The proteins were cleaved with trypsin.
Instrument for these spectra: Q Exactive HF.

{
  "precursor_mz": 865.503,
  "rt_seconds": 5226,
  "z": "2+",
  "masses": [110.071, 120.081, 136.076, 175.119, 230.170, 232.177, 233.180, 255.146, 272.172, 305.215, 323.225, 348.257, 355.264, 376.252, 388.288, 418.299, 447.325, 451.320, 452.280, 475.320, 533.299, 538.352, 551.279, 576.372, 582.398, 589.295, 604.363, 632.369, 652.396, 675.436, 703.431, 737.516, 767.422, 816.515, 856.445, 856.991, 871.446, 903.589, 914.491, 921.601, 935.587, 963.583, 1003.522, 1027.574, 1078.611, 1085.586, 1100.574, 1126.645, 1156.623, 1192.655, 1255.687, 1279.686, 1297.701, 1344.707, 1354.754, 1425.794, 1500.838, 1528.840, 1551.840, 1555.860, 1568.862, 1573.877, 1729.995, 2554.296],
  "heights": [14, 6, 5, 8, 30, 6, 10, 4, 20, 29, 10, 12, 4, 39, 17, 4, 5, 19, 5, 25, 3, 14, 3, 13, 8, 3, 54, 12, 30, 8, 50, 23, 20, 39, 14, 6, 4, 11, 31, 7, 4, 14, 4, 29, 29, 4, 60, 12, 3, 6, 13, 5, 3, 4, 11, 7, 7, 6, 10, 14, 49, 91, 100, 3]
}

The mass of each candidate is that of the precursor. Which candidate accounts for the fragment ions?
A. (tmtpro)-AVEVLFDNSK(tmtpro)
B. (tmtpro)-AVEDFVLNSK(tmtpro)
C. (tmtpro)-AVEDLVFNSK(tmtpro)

Select A ((tmtpro)-AVEVLFDNSK(tmtpro)). The matched b and y ions number 18 for A, 12 for B and 12 for C.

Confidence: 99%
Annotated peaks: y1 = 451.320, y2 = 538.352, y3 = 652.396, y4 = 767.422, y5 = 914.491, y6 = 1027.574, y7 = 1126.645, y8 = 1255.687, y9 = 1354.754, b1 = 376.252, b2 = 475.320, b3 = 604.363, b4 = 703.431, b5 = 816.515, b6 = 963.583, b7 = 1078.611, b8 = 1192.655, b9 = 1279.686, a1 = 348.257, a2 = 447.325, a3 = 576.372, a4 = 675.436, a6 = 935.587, precursor-NH3 2+ = 856.991, precursor = 1729.995, immonium F = 120.081, whole tag = 305.215